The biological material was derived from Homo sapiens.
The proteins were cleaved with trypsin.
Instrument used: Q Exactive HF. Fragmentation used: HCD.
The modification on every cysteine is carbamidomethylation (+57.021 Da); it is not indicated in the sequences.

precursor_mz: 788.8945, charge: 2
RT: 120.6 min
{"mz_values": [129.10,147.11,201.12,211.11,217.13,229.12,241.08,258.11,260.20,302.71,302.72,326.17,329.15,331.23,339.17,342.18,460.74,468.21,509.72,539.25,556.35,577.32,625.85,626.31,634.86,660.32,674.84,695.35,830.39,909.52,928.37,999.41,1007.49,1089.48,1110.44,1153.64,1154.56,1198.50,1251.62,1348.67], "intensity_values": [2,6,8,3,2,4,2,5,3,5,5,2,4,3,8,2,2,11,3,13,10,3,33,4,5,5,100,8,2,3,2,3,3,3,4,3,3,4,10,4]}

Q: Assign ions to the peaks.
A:
147.11 → y1 +K
260.20 → y2 +L
331.23 → y3 +A
556.35 → y5 +PQ
1007.49 → y9
1154.56 → y10 +F
1251.62 → y11 +P
626.31 → y11++
1348.67 → y12 +P
674.84 → y12++
229.12 → b2 +DL
326.17 → b3 +P
129.10 → y1-H2O
909.52 → y9-H3PO4
1153.64 → y11-H3PO4
577.32 → y11-H3PO4++
625.85 → y12-H3PO4++
211.11 → b2-H2O
201.12 → a2
342.18 → internal PPF

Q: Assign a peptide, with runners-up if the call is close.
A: DLPPFGINS(+79.97)PQALK
Assignment confidence: 99%
Competing matches: none

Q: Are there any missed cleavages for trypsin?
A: Zero missed sites.

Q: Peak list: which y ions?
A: y1, y2, y3, y5, y9, y10, y11 and y12.

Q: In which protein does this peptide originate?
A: Rap guanine nucleotide exchange factor 2 (RAPGEF2, Q9Y4G8), residues 1072 to 1085.